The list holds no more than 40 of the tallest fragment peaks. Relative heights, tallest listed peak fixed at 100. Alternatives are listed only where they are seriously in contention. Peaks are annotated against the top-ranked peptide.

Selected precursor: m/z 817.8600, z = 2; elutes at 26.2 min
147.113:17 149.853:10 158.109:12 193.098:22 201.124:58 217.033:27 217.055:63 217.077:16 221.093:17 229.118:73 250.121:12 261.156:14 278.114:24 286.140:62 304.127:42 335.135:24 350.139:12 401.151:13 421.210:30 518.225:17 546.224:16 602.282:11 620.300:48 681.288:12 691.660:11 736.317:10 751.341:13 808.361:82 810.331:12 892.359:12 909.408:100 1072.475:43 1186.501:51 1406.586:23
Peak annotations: 147.113 [y1]; 193.098 [GY-CO internal]; 201.124 [a2]; 221.093 [GY internal]; 229.118 [b2]; 261.156 [y2]; 278.114 [YN internal]; 286.140 [b3]; 335.135 [GYN internal]; 546.224 [b5-NH3]; 620.300 [y6]; 751.341 [y7]; 808.361 [y8]; 810.331 [b7-NH3]; 909.408 [y9]; 1072.475 [y10]
Candidates, best first:
#1 VEGYNYTGMGNSTNK, very high, 99%
Modified residues: none | Elemental formula: C68H103N19O26S | Theoretical neutral mass: 1633.7042 Da | Precursor mass error: +0.7 ppm | Explained intensity: 62% | Backbone bonds with an ion: 9 of 14 | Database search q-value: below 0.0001 | From protein: ATP-dependent RNA helicase A (DHX9, Q28141) | Location: 40-54 | Organism: Bos taurus

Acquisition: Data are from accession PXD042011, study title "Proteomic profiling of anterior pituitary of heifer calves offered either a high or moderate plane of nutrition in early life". In terms of species, the sample is from Bos taurus. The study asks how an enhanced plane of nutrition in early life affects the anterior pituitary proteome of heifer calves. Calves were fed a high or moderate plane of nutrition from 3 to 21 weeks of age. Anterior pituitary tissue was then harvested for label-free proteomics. Sample conditions: material: anterior pituitary; treatment: high plane of nutrition; time: 21 weeks of age. The enzyme used for digestion was trypsin. Spectra from Q Exactive HF, fragmentation method HCD.